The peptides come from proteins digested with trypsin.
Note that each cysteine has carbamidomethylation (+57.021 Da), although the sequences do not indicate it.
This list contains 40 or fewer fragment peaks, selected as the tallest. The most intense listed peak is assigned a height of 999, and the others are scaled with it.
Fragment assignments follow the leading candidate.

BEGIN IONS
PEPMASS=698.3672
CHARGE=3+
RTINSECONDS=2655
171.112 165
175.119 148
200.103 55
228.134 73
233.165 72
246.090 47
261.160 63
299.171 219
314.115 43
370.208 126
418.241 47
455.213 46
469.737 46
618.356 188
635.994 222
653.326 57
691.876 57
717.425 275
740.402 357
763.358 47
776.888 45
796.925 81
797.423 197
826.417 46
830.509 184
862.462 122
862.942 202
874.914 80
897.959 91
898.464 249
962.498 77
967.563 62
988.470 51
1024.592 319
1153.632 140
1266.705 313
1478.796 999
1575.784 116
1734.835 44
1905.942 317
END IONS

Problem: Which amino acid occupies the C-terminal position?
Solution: Arginine (R).

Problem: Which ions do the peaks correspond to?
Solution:
b2+	171.11
y1+	175.12
internal QA	200.10
internal VQ	228.13
internal MN	246.09
b3+	299.17
b4+	370.21
y3+	418.24
internal PDLE	455.21
y5+	618.36
y6+	717.43
y14++	796.93
y7+	830.51
y16++	897.96
y8+	967.56
y9+	1024.59
y10+	1153.63
y11+	1266.71
y13+	1478.80
y17-NH3+	1905.94

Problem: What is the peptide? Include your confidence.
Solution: AVQAMNPDLEGHIVSLKDR, probability 0.99

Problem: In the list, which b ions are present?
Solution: b2, b3 and b4.

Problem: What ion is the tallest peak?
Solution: m/z 1478.796 represents y13+, namely the last 13 residues (PDLEGHIVSLKDR), charge 1+.

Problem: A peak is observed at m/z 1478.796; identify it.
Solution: The peak at m/z 1478.796 comes from y13+, that is, the last 13 residues (PDLEGHIVSLKDR), charge 1+.